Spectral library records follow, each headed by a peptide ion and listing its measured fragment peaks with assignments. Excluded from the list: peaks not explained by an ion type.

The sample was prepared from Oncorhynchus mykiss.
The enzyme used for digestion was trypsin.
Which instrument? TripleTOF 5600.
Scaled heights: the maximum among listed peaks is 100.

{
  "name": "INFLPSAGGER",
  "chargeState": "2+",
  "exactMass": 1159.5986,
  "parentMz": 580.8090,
  "peak_list": [[211.1039,3,"b2-NH3"],[228.1341,18,"b2"],[361.1847,5,"y3"],[375.2000,32,"b3"],[488.2921,13,"b4"],[673.3273,100,"y7"],[786.4006,25,"y8"],[933.4879,30,"y9"],[1047.5029,12,"y10"]]
}
Posterior probability: 99%

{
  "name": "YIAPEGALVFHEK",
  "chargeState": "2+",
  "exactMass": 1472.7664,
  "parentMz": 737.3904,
  "peak_list": [[277.1556,75,"b2"],[413.2103,51,"y3"],[641.3279,75,"y5-H2O"],[702.3590,51,"b7"],[843.4675,100,"y7"],[1126.5671,51,"y10"],[1198.6155,50,"b11"]]
}
Posterior probability: 95%

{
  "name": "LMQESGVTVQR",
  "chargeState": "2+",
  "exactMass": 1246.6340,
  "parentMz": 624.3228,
  "peak_list": [[217.1409,15,"a2"],[245.1346,18,"b2"],[303.1826,14,"y2"],[402.2539,15,"y3"],[484.2261,11,"b4-H2O"],[493.2526,26,"y9-H2O++"],[503.2947,37,"y4"],[602.3547,10,"y5"],[659.3889,64,"y6"],[745.3656,8,"b7"],[746.4131,90,"y7"],[875.4572,100,"y8"],[985.5198,15,"y9-H2O"],[986.5071,30,"y9-NH3"],[1003.4979,84,"y9"],[1134.5791,13,"y10"]]
}
Posterior probability: 99%